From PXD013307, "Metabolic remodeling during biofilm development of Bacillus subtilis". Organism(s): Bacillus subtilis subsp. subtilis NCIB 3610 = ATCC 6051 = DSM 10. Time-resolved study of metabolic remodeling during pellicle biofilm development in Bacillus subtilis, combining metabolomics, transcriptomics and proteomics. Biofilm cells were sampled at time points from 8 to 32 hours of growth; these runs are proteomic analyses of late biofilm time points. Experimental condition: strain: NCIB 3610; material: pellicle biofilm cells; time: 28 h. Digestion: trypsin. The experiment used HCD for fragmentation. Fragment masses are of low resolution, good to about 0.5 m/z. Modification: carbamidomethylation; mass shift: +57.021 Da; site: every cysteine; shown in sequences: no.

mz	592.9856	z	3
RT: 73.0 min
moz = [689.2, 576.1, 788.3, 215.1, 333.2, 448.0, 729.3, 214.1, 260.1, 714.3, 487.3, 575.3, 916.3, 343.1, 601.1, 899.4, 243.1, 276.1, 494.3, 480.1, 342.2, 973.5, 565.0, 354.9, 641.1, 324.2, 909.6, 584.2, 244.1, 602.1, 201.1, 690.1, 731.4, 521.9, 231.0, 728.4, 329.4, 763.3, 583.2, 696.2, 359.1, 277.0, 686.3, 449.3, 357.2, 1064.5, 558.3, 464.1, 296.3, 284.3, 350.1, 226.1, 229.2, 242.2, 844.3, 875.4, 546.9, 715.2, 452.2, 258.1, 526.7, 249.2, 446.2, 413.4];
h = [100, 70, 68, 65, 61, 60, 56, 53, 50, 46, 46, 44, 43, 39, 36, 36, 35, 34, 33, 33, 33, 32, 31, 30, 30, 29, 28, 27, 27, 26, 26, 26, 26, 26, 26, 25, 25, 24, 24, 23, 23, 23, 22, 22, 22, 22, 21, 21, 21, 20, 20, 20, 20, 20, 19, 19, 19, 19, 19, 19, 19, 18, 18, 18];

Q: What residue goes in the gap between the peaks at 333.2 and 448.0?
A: The gap comes to 114.8. The residue that fits is aspartate (D), residue mass 115.0.

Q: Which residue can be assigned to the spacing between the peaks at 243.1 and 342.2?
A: Gap 99.1: valine (V), residue mass 99.1.

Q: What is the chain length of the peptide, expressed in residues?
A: It contains 14 residues.

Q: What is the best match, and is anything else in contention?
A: ELVMQIFQVIQDWK (99%)

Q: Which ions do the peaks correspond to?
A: 333.2 -> y(2), 448.0 -> y(3), 576.1 -> y(4), 689.2 -> y(5), 788.3 -> y(6), 916.3 -> y(7), 243.1 -> b(2), 342.2 -> b(3), 601.1 -> b(5), 714.3 -> b(6), 583.2 -> b(5)-H2O, 584.2 -> b(5)-NH3, 696.2 -> b(6)-H2O, 844.3 -> b(7)-NH3, 215.1 -> a(2), 686.3 -> a(6), 690.1 -> y(5) 13C, 715.2 -> b(6) 13C